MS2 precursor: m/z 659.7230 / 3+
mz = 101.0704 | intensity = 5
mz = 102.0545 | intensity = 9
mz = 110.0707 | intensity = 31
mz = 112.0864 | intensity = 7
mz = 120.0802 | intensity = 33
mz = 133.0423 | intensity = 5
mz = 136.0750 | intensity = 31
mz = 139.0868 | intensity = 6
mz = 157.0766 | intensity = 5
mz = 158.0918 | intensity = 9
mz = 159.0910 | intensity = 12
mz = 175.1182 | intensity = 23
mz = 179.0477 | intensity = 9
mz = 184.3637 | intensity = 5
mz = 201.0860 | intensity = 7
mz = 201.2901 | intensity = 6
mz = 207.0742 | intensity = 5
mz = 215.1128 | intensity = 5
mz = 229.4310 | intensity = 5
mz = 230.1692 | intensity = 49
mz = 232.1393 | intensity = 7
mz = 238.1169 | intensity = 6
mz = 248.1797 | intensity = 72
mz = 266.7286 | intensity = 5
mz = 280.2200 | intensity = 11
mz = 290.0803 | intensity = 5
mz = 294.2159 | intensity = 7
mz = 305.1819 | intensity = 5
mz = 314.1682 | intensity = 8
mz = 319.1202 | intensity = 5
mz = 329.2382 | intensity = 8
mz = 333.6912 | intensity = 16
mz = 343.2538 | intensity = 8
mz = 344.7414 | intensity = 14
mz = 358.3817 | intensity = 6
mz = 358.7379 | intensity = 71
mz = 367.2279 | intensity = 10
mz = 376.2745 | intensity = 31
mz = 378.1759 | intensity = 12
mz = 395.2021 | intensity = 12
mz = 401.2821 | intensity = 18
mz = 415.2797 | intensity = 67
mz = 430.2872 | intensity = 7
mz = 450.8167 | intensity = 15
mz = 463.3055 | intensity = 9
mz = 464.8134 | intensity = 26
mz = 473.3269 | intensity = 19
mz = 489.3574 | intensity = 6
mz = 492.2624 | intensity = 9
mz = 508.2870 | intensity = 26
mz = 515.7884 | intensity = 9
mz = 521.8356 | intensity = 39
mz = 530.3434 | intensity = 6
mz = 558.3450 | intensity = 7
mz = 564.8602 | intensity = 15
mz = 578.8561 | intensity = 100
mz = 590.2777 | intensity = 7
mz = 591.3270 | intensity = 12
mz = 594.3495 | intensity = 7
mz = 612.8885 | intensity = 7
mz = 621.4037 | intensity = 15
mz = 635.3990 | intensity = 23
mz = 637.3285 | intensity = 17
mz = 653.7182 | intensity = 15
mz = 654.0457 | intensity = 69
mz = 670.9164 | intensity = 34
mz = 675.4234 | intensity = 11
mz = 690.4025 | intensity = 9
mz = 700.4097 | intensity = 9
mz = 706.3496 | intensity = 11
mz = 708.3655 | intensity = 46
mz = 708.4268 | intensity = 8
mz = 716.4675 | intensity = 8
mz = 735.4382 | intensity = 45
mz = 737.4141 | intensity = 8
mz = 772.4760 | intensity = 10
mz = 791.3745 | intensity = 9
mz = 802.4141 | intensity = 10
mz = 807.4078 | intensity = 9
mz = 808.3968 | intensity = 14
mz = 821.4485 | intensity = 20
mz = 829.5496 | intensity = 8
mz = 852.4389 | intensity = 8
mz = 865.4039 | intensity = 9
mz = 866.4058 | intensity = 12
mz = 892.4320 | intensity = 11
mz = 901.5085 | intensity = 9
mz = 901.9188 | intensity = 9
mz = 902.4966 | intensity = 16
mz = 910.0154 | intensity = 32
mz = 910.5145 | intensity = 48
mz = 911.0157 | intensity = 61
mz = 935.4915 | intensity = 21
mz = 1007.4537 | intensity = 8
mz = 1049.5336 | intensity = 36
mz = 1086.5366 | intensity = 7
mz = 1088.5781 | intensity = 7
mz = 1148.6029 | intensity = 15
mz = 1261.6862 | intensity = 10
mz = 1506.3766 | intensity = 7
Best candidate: [TMT6plex]-K[TMT6plex]ELVNNLAEIYGR
Confidence: confident
PTMs: a TMT 6/10/11-plex tag on the N-terminus and a TMT 6/10/11-plex tag on K1
Chemical formula: C83[13C]8H151N21[15N]2O25
Calculated mass: 1976.1461 Da
Precursor mass error: +0.6 ppm
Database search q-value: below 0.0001
Protein: EH domain containing 3 (EHD3, A0ABI7WSP7)
Protein's organism: Felis catus
Order taken from the database: none
Peaks accounted for:
102.0545 → immonium E
112.0864 → immonium R-NH3
136.0750 → immonium Y
158.0918 → y1-NH3
175.1182 → y1
201.0860 → int AE
215.1128 → y2-NH3
230.1692 → tag ion
232.1393 → y2
294.2159 → b1^2
314.1682 → int LAE
358.7379 → b2^2
378.1759 → y3-NH3
395.2021 → y3
415.2797 → b3^2
464.8134 → b4^2
508.2870 → y4
521.8356 → b5^2
578.8561 → b6^2
635.3990 → b7^2
637.3285 → y5
653.7182 → prec-H2O^3
654.0457 → prec-NH3^3
670.9164 → b8^2
708.3655 → y6
716.4675 → b2
735.4382 → b9^2
821.4485 → y7
829.5496 → b3
935.4915 → y8
1049.5336 → y9
1148.6029 → y10
1261.6862 → y11
Further peaks fit a co-eluting peptide: [TMT6plex]-HLEGAYADWDVVMSR, charge 3, m/z 659.99; its peaks: y5 591.3270, y6 706.3496, b5 737.4141, y7 892.4320, y8 1007.4537, b8 1086.5366

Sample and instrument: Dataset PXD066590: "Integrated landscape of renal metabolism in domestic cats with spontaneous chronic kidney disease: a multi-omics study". The sample was sourced from Felis catus. Sample conditions: material: kidney cortex. Protein digestion was performed with trypsin. Run on Orbitrap Fusion Lumos.